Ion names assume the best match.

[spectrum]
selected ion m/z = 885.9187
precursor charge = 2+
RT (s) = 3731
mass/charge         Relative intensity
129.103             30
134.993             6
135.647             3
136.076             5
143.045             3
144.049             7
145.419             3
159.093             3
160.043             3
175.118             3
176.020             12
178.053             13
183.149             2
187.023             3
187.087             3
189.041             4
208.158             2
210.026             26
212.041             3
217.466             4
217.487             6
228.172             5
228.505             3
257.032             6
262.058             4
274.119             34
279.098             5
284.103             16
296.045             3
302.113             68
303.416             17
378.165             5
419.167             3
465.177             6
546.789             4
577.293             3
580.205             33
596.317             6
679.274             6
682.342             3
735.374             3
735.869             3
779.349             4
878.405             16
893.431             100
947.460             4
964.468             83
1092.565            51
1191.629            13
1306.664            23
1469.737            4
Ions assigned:
imm. Y	136.076
imm. W	159.093
y1+	175.118
internal VK	228.172
a2+	274.119
internal YD	279.098
b2-H2O+	284.103
b2+	302.113
internal YDV	378.165
b3+	465.177
y9++	546.789
b4+	580.205
y10++	596.317
b5+	679.274
y5+	682.342
y12++	735.374
y6-NH3+	779.349
b7+	878.405
y7+	893.431
y8+	964.468
y9+	1092.565
y10+	1191.629
y11+	1306.664
y12+	1469.737
Sequence: DWYDVKAPNMFQTR, 99%
Calculated mass: 1769.8195 Da
Share of listed intensity explained: 74%
Bond coverage: 8 of 13
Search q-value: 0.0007
Protein match: Small ribosomal subunit protein eS1 (RpS3A, B4MEW8)
Taxon: Drosophila virilis
Residues whose order the peaks leave open: D1-W2, P8-N9, M10-T13

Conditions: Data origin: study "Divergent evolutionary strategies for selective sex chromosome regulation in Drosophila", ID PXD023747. The sample was obtained from Drosophila virilis. Conditions of this sample: treatment: FLAG pull-down of MSL2vir-FLAG; extract: anti-FLAG affinity purification, on-bead tryptic digest. The sample was digested using trypsin. The instrument was Q Exactive HF, and the fragmentation method was HCD.